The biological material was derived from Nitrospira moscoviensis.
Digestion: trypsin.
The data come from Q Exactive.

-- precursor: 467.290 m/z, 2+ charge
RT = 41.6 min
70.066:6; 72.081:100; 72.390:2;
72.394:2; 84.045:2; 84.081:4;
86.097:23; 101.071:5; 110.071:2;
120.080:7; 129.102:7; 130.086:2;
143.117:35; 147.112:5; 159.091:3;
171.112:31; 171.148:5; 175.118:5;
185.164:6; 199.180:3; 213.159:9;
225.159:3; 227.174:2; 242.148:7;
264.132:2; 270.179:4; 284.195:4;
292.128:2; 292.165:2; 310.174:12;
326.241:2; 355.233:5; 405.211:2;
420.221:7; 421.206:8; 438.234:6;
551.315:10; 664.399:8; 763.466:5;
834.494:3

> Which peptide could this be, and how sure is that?
#1 VAVLIQYK: very high

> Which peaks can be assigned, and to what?
m/z 147.112: y1
m/z 310.174: y2
m/z 438.234: y3
m/z 551.315: y4
m/z 664.399: y5
m/z 763.466: y6
m/z 171.112: b2
m/z 270.179: b3
m/z 129.102: y1-H2O
m/z 130.086: y1-NH3
m/z 292.165: y2-H2O
m/z 420.221: y3-H2O
m/z 421.206: y3-NH3
m/z 143.117: a2
m/z 185.164: int VL-CO
m/z 199.180: int LI-CO
m/z 213.159: int VL
m/z 227.174: int LI
m/z 242.148: int IQ
m/z 264.132: int QY-CO
m/z 284.195: int AVL
m/z 292.128: int QY
m/z 326.241: int VLI
m/z 355.233: int LIQ
m/z 405.211: int IQY
m/z 72.081: immonium V
m/z 84.045: immonium Q-NH3
m/z 84.081: immonium K-NH3
m/z 86.097: immonium L/I
m/z 101.071: immonium Q

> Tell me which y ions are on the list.
y1, y2, y3, y4, y5 and y6.

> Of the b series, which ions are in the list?
b2 and b3.

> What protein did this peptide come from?
Glucose-1-phosphate adenylyltransferase (glgC1, A0A0K2GD78), residues 53 to 60.